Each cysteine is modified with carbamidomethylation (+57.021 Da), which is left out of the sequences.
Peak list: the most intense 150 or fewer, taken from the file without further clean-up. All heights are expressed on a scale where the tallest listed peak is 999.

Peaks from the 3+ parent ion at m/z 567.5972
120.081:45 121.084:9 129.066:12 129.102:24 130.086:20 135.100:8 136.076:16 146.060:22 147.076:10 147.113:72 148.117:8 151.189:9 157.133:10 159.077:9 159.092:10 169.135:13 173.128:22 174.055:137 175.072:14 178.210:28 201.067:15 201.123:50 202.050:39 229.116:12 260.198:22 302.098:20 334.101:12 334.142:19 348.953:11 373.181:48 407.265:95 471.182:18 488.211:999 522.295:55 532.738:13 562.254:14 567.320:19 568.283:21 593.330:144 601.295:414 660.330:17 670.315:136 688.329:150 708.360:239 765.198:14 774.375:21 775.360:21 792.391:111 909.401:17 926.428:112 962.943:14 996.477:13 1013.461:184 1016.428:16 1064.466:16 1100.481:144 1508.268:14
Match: RTDDISSW(diox)DADFLK (prob. 90%)
Modifications: dioxidation on W8
Mass error: +0.5 ppm
Matched intensity: 83%
Taxon: Spodoptera frugiperda
Measured neutral mass: 1699.770 Da
Residues the ladder does not order: R1-D3
Assigned peaks: {"147.113": "y1", "260.198": "y2", "407.265": "y3", "522.295": "y4", "593.330": "y5", "708.360": "y6", "926.428": "y7", "1013.461": "y8", "1100.481": "y9", "373.181": "b3", "488.211": "b4", "601.295": "b5", "688.329": "b6", "775.360": "b7", "129.102": "y1-H2O", "130.086": "y1-NH3", "909.401": "y7-NH3", "471.182": "b4-NH3", "670.315": "b6-H2O", "660.330": "a6", "147.076": "int. SS-CO", "173.128": "int. IS-CO", "175.072": "int. SS", "201.123": "int. IS", "229.116": "int. DI", "302.098": "int. DAD", "334.142": "int. ADF", "120.081": "imm(F)", "159.092": "imm(W)", "121.084": "imm(F) 13C", "148.117": "y1 13C"}

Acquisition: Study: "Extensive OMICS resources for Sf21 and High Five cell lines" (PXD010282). The study's record names Spodoptera frugiperda and Trichoplusia ni. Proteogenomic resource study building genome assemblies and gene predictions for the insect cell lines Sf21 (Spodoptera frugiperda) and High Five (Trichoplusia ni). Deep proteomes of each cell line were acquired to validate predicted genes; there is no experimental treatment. Recorded for this sample: strain: High Five; material: cells; extract: tryptic peptides, high pH reversed-phase prefractionated; method: MaxQuant Andromeda peak list, HCD FTMS. The proteins underwent trypsin digestion. These are deconvoluted peaks, so an ion of higher charge, the precursor included, can appear at its 1+ m/z.